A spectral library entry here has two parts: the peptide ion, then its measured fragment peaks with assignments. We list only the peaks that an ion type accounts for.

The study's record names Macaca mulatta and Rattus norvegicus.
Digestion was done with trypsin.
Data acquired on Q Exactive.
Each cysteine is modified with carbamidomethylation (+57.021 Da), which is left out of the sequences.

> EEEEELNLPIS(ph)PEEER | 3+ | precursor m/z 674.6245
[175.118,20] (y1)
[183.148,27] (LP-CO internal)
[199.106,3] (PE-CO internal)
[200.137,4] (LN-CO internal)
[211.143,15] (LP internal)
[227.101,12] (PE internal)
[228.133,14] (LN internal)
[231.096,6] (a2)
[241.080,39] (b2-H2O)
[259.090,33] (b2)
[304.159,19] (y2)
[330.152,3] (y5^2)
[364.660,6] (y6-H3PO4^2)
[370.121,26] (b3-H2O)
[372.173,4] (EEL internal)
[378.141,12] (PIS(ph) internal)
[388.134,21] (b3)
[421.206,4] (y7-H3PO4^2)
[433.201,11] (y3)
[469.728,23] (y8-H3PO4^2)
[499.164,15] (b4-H2O)
[517.172,5] (b4)
[518.718,35] (y8^2)
[628.210,7] (b5-H2O)
[646.214,11] (b5)
[659.296,60] (y5)
[728.318,37] (y6-H3PO4)
[826.284,6] (y6)
[841.401,34] (y7-H3PO4)
[873.340,6] (b7)
[938.450,100] (y8-H3PO4)
[968.427,6] (b8-H2O)
[1036.421,26] (y8)
How sure: confident

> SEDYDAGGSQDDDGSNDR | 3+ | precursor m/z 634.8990
[136.075,20] (imm. Y)
[175.118,46] (y1)
[187.071,8] (DA internal)
[189.086,43] (a2)
[202.082,6] (SN internal)
[216.097,7] (SQ internal)
[217.081,43] (b2)
[244.090,6] (QD internal)
[251.102,31] (DY-CO internal)
[279.097,20] (DY internal)
[290.144,21] (y2)
[301.113,6] (DAGG internal)
[314.097,9] (b3-H2O)
[332.108,50] (b3)
[394.125,22] (DYD internal)
[404.187,8] (y3)
[491.217,11] (y4)
[548.239,100] (y5)
[610.198,8] (b5)
[663.268,49] (y6)
[681.232,7] (b6)
[778.290,49] (y7)
[875.303,12] (y8-H2O)
[893.317,80] (y8)
[1004.355,22] (y9-NH3)
[1021.376,10] (y9)
How sure: confident

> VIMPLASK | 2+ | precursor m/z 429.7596
[70.066,21] (imm. P)
[72.081,61] (imm. V)
[84.081,23] (imm. K-NH3)
[86.097,100] (imm. L/I)
[104.053,12] (imm. M)
[129.102,21] (y1-H2O)
[130.086,7] (y1-NH3)
[147.112,18] (y1)
[185.164,31] (a2)
[201.122,3] (y4-NH3^2)
[213.159,13] (b2)
[305.180,6] (y3)
[515.317,15] (y5)
[628.345,2] (y6-H2O)
[646.359,14] (y6)
How sure: fairly confident

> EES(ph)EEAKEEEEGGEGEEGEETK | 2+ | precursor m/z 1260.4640
[248.160,63] (y2)
[328.113,24] (b3-H3PO4)
[359.191,38] (y3-H2O)
[377.203,26] (y3)
[563.266,77] (y5)
[657.239,9] (b6-H3PO4)
[692.311,46] (y6)
[860.378,10] (y8-H2O)
[878.372,89] (y8)
[914.373,26] (b8-H3PO4)
[983.393,10] (y18^2)
[1007.404,11] (y9)
[1043.423,13] (b9-H3PO4)
[1064.443,27] (y10)
[1082.443,43] (y20-H3PO4^2)
[1121.462,82] (y11)
[1172.448,10] (b10-H3PO4)
[1211.484,100] (precursor-H3PO4^2)
[1250.501,67] (y12)
[1251.479,62] (precursor-H2O^2)
[1301.502,13] (b11-H3PO4)
[1379.534,49] (y13)
[1491.585,10] (y14-NH3)
[1508.575,61] (y14)
[1619.627,14] (y15-H2O)
[1637.612,84] (y15)
[1765.726,31] (y16)
[1836.766,30] (y17)
How sure: confident

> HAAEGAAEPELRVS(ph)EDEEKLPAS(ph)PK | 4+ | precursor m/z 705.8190
[201.086,11] (AE internal)
[209.103,100] (b2)
[226.154,10] (y2-H2O)
[227.102,24] (EP internal)
[240.133,30] (EK-H2O internal)
[244.165,64] (y2)
[258.144,9] (EK internal)
[262.129,13] (b3-H2O)
[290.130,10] (y5^2)
[313.186,12] (y3-H3PO4)
[409.183,12] (b4)
[466.203,12] (b5)
[481.276,64] (y5-H3PO4)
[537.237,53] (b6)
[579.254,56] (y5)
[608.280,54] (b7)
[681.318,12] (precursor-H3PO4^4)
[681.571,12] (precursor-H3PO4^4 iso1)
[692.334,12] (y6)
[737.321,50] (b8)
[822.885,10] (b16-H3PO4^2)
[951.925,12] (b18-H3PO4^2)
[993.476,35] (y17-H3PO4^2)
How sure: confident

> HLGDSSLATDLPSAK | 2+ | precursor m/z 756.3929
[110.071,80] (imm. H)
[129.102,75] (y1-H2O)
[130.086,14] (y1-NH3)
[147.112,38] (y1)
[218.150,11] (y2)
[223.155,80] (a2)
[251.149,93] (b2)
[402.234,100] (y4)
[423.197,9] (b4)
[515.316,41] (y5)
[915.509,11] (y9)
[979.458,11] (b10-H2O)
[997.446,40] (b10)
[1110.544,12] (b11)
[1261.626,62] (y13)
How sure: fairly confident